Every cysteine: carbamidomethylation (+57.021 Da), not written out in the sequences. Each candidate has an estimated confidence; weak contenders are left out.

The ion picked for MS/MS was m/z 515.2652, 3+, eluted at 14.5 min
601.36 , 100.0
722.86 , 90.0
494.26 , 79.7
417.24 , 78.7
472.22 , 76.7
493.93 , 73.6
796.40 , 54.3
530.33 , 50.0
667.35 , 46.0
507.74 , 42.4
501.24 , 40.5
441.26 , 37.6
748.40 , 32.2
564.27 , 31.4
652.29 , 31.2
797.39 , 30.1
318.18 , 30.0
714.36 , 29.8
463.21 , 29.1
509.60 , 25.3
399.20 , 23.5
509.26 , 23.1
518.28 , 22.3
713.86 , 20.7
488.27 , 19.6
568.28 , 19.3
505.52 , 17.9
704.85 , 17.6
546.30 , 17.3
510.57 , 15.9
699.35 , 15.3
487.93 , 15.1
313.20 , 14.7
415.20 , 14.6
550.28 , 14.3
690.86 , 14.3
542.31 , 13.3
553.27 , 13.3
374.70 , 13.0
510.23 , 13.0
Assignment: VGRQPEEM(ox)AIVGNK - near certain
Elemental formula: C64H110N20O22S
Calculated mass: 1542.7824 Da
Mass error: -5.6 ppm
Residues the ladder does not order: G2-R3, P5-E6, G12-N13
Marked peaks: 318.18 y(3) +GNK, 417.24 y(4) +V, 530.33 y(5) +I, 601.36 y(6) +A, 748.40 y(7) +M(ox), 374.70 y(7)++, 722.86 y(13)++, 313.20 b(3) +VGR, 441.26 b(4) +Q, 667.35 b(6) +PE, 796.40 b(7) +E, 472.22 b(8)++ +M(ox), 507.74 b(9)++ +A, 564.27 b(10)++ +I, 699.35 b(13)++ +VGN, 690.86 y(13)-CH4SO++, 713.86 y(13)-H2O++, 714.36 y(13)-NH3++, 463.21 b(8)-H2O++, 493.93 parent-CH4SO+++, 509.26 parent-H2O+++, 509.60 parent-NH3+++, 494.26 parent-CH4SO+++ isotope

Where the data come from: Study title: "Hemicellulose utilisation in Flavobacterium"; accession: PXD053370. Sample species: Flavobacterium sp. F52. The sample: strain: DSM2064 (UW101); material: whole cells; medium: minimal A medium with glucose. The digest was prepared with trypsin. Spectra from Orbitrap Fusion.